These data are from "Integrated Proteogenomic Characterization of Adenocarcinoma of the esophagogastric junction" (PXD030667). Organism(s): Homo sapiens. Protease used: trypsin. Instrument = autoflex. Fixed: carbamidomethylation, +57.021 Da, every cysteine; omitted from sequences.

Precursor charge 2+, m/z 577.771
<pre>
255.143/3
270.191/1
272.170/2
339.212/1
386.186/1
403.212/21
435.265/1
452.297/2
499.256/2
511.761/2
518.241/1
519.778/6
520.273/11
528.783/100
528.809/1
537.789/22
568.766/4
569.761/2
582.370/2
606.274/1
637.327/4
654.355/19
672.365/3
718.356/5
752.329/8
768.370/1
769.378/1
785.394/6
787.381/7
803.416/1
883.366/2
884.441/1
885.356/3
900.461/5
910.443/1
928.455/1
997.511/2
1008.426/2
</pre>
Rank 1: RIS[Phospho]LSDMPR (prob. 98%)
Chemical formula: C44H80N15O17PS
Calculated monoisotopic mass: 1153.5315 Da
Cleavages seen: 5 of 8
From protein: MYND-type zinc finger-containing chromatin reader ZMYND8 (ZMYND8, Q9ULU4)
Protein's organism: Homo sapiens
Neutral mass: 1153.527 Da
Order not fixed by the main ion series: R1-I2, L4-S5, P8-R9
Peak assignments: 272.170 y2, 403.212 y3, 518.241 y4, 718.356 y6, 885.356 y7, 270.191 b2, 752.329 b6, 883.366 b7, 255.143 y2-NH3, 386.186 y3-NH3, 787.381 y7-H3PO4, 900.461 y8-H3PO4, 339.212 b3-H3PO4, 452.297 b4-H3PO4, 654.355 b6-H3PO4, 785.394 b7-H3PO4, 528.783 parent-H3PO4 2+, 568.766 parent-H2O 2+